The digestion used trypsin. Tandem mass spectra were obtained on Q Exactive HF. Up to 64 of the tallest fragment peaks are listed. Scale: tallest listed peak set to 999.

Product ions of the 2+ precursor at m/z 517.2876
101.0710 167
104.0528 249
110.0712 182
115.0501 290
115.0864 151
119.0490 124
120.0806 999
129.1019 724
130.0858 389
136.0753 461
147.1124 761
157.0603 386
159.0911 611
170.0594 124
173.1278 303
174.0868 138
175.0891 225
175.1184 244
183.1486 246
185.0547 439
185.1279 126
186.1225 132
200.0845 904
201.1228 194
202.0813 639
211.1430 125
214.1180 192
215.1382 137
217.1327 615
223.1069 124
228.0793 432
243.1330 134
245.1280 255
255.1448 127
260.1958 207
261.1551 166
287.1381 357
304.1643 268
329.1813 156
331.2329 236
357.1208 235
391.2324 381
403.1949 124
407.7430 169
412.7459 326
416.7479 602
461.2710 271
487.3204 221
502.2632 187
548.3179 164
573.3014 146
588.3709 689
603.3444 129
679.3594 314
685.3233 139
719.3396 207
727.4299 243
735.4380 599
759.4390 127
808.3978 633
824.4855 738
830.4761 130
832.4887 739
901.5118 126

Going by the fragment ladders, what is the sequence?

Precursor m/z 517.2876, charge 2+, neutral mass 1032.561 Da.

y ions in order from the C-terminus, measured from water plus a proton (19.018):
y1 147.1124: +128.0946 = K
y2 260.1958: +113.0834 = L/I
y3 331.2329: +71.0371 = A
y ion 487.3204: +156.0875 = a mass that would fit R, or G + V
y ion 588.3709: +101.0505 = T
y ion 735.4380: +147.0671 = F
y ion 832.4887: +97.0507 = P
From the end of the y ladder to the whole peptide (MH+): 201.08 = a mass that would fit N + S

Partial sequence: [201.08]PFT[156.0875]ALK. Read L as L or I.

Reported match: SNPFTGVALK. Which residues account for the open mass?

201.08 = SN (calculated 201.075)
156.0875 = GV (calculated 156.090)
Calculated mass 1032.560 Da; observed 1032.561 Da.

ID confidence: near certain, 99%
Matched peaks: 120.0806 [immonium F], 129.1019 [y1-H2O], 130.0858 [y1-NH3], 147.1124 [y1], 174.0868 [a2], 185.0547 [b2-NH3], 202.0813 [b2], 260.1958 [y2], 329.1813 [internal-TGVA], 331.2329 [y3], 403.1949 [internal-PFTG], 407.7430 [y8-H2O++], 416.7479 [y8++], 487.3204 [y5], 502.2632 [internal-PFTGV], 573.3014 [internal-PFTGVA], 588.3709 [y6], 685.3233 [b7-H2O], 735.4380 [y7], 832.4887 [y8]